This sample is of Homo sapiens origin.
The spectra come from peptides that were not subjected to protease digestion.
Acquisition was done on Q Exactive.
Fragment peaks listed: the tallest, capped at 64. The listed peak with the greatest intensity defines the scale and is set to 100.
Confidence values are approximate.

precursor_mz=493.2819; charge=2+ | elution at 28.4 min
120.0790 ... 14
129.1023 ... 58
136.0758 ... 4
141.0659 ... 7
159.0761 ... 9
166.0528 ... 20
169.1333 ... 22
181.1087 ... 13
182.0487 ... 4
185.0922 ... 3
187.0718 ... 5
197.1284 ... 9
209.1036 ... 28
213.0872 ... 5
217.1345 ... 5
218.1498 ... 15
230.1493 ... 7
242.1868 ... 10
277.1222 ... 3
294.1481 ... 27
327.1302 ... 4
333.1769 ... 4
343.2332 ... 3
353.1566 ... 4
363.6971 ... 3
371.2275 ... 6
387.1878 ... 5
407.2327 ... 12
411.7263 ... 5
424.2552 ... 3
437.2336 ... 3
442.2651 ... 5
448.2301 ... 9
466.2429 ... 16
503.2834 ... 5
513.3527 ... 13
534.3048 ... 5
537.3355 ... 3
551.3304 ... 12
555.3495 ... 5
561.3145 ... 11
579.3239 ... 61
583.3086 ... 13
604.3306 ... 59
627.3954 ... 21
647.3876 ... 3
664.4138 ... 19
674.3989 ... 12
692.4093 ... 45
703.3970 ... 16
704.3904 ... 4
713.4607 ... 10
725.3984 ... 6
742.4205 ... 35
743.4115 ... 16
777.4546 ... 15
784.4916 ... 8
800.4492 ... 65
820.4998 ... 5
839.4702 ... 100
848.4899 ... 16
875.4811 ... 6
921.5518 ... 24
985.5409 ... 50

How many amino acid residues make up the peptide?
A total of 9 residues.

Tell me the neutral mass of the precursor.
It is 984.549 Da, since (m/z − 1.00728) × 2 gives that value.

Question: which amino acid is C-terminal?
Methionine (M).

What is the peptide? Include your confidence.
- HAGSLLLKM[Oxidation]	99%

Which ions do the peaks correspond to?
m/z 579.3239: b6+
m/z 692.4093: b7+
m/z 209.1036: b2+
m/z 294.1481: y2+
m/z 166.0528: y1+
m/z 664.4138: a7+
m/z 848.4899: y8+
m/z 466.2429: b5+
m/z 777.4546: y7+
m/z 181.1087: a2+
m/z 551.3304: a6+
m/z 407.2327: y3+
m/z 674.3989: b7-H2O+
m/z 561.3145: b6-H2O+
m/z 713.4607: y7-CH4SO+
m/z 448.2301: b5-H2O+
m/z 784.4916: y8-CH4SO+
m/z 230.1493: y2-CH4SO+
m/z 371.2275: int(GSLL)
m/z 820.4998: b8+
m/z 353.1566: b4+
m/z 343.2332: y3-CH4SO+
m/z 277.1222: y2-NH3+

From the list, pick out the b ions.
b2, b4, b5, b6, b7 and b8.

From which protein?
RANBP2-like and GRIP domain-containing protein 1 (RGPD1, P0DJD0), residues 284 to 292; number of other genes with the same peptide: 4.

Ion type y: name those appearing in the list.
y1, y2, y3, y7 and y8.